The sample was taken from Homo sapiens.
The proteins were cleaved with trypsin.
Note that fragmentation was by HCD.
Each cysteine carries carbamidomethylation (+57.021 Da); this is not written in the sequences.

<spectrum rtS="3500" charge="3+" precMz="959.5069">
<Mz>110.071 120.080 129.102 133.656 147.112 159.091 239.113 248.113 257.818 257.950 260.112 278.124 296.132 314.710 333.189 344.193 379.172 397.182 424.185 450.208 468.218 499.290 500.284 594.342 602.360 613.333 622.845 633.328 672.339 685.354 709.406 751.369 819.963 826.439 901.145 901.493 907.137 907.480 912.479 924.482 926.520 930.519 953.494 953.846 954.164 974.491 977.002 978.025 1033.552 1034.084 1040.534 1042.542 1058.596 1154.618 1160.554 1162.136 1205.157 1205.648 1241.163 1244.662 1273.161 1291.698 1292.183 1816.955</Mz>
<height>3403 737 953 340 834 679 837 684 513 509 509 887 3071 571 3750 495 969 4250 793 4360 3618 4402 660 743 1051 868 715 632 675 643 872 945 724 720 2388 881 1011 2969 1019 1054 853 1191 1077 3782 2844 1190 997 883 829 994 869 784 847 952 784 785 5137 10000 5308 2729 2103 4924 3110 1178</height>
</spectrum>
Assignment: ASHTAPFVIHDIETLWQAEKGLVWK 90%
PTMs: none
Theoretical neutral mass: 2875.5021 Da
Intensity explained: 45%
Backbone bonds with an ion: 11 of 24
From protein: Peroxisome proliferator-activated receptor delta (PPARD, Q03181)
Residues: 205-229
Observed mass: 2875.499 Da
Assignments: 147.112 y1, 333.189 y2, 602.360 y5, 930.519 y8, 1058.596 y9, 1244.662 y10, 622.845 y10^2+, 977.002 y16^2+, 1033.552 y17^2+, 1205.157 y20^2+, 296.132 b3, 397.182 b4, 468.218 b5, 924.482 b9, 129.102 y1-18, 278.124 b3-18, 379.172 b4-18, 450.208 b5-18, 751.369 b14-18^2+, 953.494 p-18^3+, 953.846 p-17^3+, 239.113 internal HT, 344.193 internal PFV, 110.071 imm H, 120.080 imm F, 159.091 imm W